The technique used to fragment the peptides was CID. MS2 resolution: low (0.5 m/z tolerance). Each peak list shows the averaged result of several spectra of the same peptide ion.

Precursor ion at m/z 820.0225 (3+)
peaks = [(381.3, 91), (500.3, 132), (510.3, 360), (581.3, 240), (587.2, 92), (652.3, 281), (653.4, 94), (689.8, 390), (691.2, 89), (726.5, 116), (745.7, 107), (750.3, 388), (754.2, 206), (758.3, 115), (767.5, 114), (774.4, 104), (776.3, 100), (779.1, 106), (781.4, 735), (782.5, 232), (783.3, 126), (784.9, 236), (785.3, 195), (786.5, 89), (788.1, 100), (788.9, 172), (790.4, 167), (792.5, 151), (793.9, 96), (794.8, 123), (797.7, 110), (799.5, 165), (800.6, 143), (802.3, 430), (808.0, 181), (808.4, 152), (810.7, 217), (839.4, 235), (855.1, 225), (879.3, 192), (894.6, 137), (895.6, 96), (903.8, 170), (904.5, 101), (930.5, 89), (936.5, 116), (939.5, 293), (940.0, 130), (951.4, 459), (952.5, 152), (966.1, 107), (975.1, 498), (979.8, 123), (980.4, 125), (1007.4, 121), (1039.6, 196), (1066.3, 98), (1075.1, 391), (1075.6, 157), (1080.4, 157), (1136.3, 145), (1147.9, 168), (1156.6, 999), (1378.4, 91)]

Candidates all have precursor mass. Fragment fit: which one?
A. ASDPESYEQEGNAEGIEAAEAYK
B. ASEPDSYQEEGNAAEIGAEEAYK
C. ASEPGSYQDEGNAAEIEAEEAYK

A, peptide ASDPESYEQEGNAEGIEAAEAYK. Matches (b and y ions) = 20 for A, 15 for B and 4 for C.

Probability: 99%
Peak assignments:
m/z 1156.6: b22++
m/z 781.4: y7+
m/z 975.1: b19++
m/z 951.4: y9+
m/z 1075.1: b21++
m/z 689.8: b13++
m/z 750.3: b7+
m/z 510.3: y4+
m/z 939.5: b18++
m/z 652.3: y6+
m/z 581.3: y5+
m/z 839.4: b16++
m/z 782.5: y7+ isotope
m/z 855.1: y16++
m/z 754.2: b14++
m/z 1039.6: b20++
m/z 879.3: b8+
m/z 903.8: b17++
m/z 790.4: y15++
m/z 1080.4: y10+
m/z 952.5: y9+ isotope
m/z 894.6: y8+
m/z 500.3: b5+
m/z 980.4: y18++
m/z 1007.4: b9+
m/z 936.5: y17++
m/z 726.5: y14++
m/z 966.1: b19-H2O++
m/z 895.6: y8+ isotope
m/z 653.4: y6+ isotope
m/z 587.2: b6+
m/z 381.3: y3+
m/z 930.5: b18-H2O++